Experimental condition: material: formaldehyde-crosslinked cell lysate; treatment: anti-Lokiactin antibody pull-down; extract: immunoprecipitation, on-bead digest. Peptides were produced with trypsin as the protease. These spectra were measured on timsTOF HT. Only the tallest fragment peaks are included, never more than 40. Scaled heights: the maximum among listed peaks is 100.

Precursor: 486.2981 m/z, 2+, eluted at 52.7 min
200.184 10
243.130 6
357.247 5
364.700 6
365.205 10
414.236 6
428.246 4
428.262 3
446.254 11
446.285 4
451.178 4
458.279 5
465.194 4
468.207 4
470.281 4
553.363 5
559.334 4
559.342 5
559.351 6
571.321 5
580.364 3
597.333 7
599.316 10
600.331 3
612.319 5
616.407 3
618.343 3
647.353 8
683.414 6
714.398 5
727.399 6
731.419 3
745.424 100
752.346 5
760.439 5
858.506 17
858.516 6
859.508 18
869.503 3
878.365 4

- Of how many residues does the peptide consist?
  Residue count: 8.

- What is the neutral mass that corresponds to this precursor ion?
  The m/z less the proton mass (1.00728), all multiplied by 2, is 970.582 Da.

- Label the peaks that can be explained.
  y6-NH3^2+ (364.700); y4-H2O (428.246); y4 (446.254); y5 (559.342); y6 (745.424); y7 (858.506); y7 M+1 (859.508)

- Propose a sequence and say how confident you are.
  IIWLEGLK [0.98]

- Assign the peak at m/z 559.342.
  m/z: 559.342 | Ion: y5 | Description: the last 5 residues (LEGLK), charge 1+

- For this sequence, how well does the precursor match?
  Calculated m/z: 486.2999; error: -3.6 ppm.